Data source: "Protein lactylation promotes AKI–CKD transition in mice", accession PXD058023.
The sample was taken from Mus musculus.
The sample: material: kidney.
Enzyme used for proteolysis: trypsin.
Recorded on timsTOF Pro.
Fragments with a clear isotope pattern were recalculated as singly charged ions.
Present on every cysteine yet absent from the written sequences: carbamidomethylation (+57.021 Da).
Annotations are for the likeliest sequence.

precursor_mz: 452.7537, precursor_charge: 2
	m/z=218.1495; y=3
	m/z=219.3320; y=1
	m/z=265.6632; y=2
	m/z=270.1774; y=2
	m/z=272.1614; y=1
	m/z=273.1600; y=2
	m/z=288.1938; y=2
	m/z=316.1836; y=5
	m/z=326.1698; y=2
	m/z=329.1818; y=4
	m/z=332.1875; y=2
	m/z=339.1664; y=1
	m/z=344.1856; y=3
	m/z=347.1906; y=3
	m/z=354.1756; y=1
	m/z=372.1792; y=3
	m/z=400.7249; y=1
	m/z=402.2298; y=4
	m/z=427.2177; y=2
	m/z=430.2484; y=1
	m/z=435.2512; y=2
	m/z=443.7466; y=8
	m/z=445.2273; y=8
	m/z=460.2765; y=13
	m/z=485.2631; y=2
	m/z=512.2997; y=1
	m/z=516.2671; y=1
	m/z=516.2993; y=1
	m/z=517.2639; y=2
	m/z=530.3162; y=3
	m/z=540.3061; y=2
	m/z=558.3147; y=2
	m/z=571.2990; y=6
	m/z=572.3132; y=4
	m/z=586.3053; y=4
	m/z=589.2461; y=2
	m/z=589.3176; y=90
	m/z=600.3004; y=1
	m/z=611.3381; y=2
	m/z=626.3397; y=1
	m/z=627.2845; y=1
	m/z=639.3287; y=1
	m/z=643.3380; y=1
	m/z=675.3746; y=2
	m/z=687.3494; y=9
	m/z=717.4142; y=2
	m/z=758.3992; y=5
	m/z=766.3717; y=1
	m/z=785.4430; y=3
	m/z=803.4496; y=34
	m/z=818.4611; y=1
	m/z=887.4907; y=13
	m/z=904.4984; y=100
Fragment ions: y2 at 218.1495; a2 at 288.1938; b2 at 316.1836; y3-H2O at 329.1818; b5(2+) at 344.1856; y3 at 347.1906; y6(2+) at 402.2298; b3-H2O at 427.2177; precursor-H2O(2+) at 443.7466; b3 at 445.2273; y4 at 460.2765; a4 at 530.3162; b4-H2O at 540.3061; b4 at 558.3147; y5-H2O at 571.2990; int K[hydroxyisobutyryl]EIE at 586.3053; y5 at 589.3176; b5 at 687.3494; b6 at 758.3992; y6-H2O at 785.4430; y6 at 803.4496; precursor at 904.4984
Hits: {"TK[hydroxyisobutyryl]EIEAK": "strong"}
Mods: hydroxyisobutyrylation on K2; Molecular formula: C39H69N9O15; Monoisotopic mass: 903.4913 Da; Precursor mass error: +1.7 ppm; Bonds covered: 6 of 6; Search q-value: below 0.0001; Source protein: Heat shock 70 kDa protein 4 (Hspa4, Q61316); Residues: 766-772; Protein's organism: Mus musculus; Precursor neutral mass: 903.493 Da